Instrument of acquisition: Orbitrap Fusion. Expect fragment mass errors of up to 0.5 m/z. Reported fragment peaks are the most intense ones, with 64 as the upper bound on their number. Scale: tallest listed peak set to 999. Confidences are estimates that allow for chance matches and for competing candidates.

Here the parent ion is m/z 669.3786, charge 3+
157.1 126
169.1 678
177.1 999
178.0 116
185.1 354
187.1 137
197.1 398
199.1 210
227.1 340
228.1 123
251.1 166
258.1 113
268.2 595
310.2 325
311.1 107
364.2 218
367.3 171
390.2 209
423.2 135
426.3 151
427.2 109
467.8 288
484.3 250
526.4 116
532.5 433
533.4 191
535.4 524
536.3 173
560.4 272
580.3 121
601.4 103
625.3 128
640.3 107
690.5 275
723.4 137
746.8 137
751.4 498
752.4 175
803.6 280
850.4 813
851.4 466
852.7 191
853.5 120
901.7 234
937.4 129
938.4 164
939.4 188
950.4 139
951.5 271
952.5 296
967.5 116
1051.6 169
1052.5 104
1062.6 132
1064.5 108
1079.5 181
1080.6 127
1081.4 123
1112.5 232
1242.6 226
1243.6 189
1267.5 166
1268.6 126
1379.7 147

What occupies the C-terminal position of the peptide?
Residue: lysine (K).

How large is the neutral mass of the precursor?
That works out to 2005.114 Da: (m/z − 1.00728) × 3.

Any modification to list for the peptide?
Yes. Modification list: a heavy SILAC label on K18.

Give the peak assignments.
268.2,y2
367.3,y3
535.4,y5
751.4,y7
850.4,y8
951.5,y9
1079.5,y10
1242.6,y11
1379.7,y12
690.5,y12²⁺
746.8,y13²⁺
803.6,y14²⁺
901.7,y16²⁺
601.4,y16³⁺
251.1,y2-NH3
1062.6,y10-NH3
187.1,b2-H2O
177.1,a2
536.3,y5 M+1
752.4,y7 M+1
851.4,y8 M+1
1080.6,y10 M+1
1243.6,y11 M+1

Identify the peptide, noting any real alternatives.
1) GFPVLLHYQTVSEPAVIK[Label:13C(6)15N(2)] | 99%

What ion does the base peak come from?
The ion observed at m/z 177.1 is a2. It represents the first 2 residues (GF), charge 1+, minus CO.

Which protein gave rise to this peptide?
HBS1-like protein (HBS1L, Q9Y450), residues 597 to 614.

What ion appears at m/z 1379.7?
Peak at m/z 1379.7, assigned y12: the last 12 residues (HYQTVSEPAVIK), charge 1+.

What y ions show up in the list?
y2, y3, y5, y7, y8, y9, y10, y11, y12, y13, y14 and y16.